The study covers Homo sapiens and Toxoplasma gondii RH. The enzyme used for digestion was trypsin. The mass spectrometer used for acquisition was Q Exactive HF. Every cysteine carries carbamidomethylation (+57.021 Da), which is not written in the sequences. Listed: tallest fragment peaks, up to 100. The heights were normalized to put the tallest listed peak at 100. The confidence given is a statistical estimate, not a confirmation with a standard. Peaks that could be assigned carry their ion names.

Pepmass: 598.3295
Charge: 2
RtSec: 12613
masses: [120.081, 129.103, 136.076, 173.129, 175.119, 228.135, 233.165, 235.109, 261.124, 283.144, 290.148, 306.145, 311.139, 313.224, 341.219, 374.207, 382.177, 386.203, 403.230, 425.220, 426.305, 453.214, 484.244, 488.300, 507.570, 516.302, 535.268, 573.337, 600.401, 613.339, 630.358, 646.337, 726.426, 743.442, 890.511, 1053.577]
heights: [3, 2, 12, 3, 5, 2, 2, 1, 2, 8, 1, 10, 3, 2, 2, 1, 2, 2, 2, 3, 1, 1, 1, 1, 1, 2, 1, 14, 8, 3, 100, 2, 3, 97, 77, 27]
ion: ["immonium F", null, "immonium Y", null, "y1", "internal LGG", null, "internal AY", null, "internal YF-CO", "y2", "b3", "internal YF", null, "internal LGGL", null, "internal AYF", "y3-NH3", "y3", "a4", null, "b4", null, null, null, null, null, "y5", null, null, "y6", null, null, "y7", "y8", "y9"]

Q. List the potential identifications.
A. AAYFLGGLLDR
ID confidence: very high

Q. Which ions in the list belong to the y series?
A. y1, y2, y3, y5, y6, y7, y8 and y9.

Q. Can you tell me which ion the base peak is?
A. m/z 630.358 is due to y6, that is, the last 6 residues (GGLLDR), charge 1+.